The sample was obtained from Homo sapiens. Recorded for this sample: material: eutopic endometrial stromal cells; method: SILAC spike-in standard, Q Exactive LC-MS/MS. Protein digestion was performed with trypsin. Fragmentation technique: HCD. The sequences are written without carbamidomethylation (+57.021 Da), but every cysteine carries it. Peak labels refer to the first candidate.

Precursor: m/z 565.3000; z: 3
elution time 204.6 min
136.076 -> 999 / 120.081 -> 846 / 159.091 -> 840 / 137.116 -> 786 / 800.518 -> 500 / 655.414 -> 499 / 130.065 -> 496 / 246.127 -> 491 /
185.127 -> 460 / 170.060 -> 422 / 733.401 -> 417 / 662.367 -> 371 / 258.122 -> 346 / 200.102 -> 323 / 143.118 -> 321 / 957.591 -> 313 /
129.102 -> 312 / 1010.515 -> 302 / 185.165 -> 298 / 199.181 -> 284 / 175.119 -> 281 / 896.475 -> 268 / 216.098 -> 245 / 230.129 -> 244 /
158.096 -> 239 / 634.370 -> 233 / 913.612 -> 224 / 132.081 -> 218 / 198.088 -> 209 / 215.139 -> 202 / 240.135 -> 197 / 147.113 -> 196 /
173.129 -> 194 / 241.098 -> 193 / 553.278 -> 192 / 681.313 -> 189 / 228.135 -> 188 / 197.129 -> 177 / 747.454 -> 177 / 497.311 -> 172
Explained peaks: 136.076 is Y immonium; 159.091 is W immonium; 175.119 is y1; 230.129 is a2; 258.122 is b2; 553.278 is b5-NH3; 662.367 is y5; 733.401 is y6; 896.475 is y7; 1010.515 is y8
Best hit: WAIAQLNYADMLKR isolated at M+1 (confidence 90%)
Elemental formula: C77H121N21O20S
Share of listed intensity explained: 31%
Protein match: Cytoplasmic dynein 1 heavy chain 1 (DYNC1H1, Q14204)
Taxon: Homo sapiens
Precursor neutral mass: 1692.878 Da (M+1 peak)